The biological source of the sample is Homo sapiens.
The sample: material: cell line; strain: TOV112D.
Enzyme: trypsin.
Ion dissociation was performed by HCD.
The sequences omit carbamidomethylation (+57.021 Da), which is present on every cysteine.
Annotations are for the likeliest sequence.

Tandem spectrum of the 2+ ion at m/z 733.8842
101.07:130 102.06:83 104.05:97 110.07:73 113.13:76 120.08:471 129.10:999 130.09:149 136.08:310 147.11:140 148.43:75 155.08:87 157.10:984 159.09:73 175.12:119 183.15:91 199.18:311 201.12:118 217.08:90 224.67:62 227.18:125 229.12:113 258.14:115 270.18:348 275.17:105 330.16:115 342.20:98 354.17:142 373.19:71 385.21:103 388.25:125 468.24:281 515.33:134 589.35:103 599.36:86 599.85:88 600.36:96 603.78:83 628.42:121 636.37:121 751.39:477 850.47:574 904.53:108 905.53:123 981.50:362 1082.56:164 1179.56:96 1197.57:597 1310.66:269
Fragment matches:
mz,ion
147.11,y1
275.17,y2
388.25,y3
636.37,y5
751.39,y6
850.47,y7
981.50,y8
1082.56,y9
1197.57,y10
1310.66,y11
157.10,b1
270.18,b2
385.21,b3
130.09,y1-NH3
258.14,y2-NH3
1179.56,y10-H2O
468.24,b4-H2O
129.10,a1
201.12,internal LD-CO
217.08,internal DT
229.12,internal LD
330.16,internal LDT
101.07,imm. Q
104.05,imm. M
120.08,imm. F
Top hit: [Carbamyl]-LLDTMVDTFLQK
Reliability: firm
Next best: none in contention
Mods: carbamylation on the N-terminus
Chemical formula: C65H107N15O21S
Theoretical neutral mass: 1465.7487 Da
Mass error: +3.5 ppm
Intensity explained: 72%
Species: Homo sapiens
Neutral mass: 1465.754 Da
Residues whose order the peaks leave open: T8-F9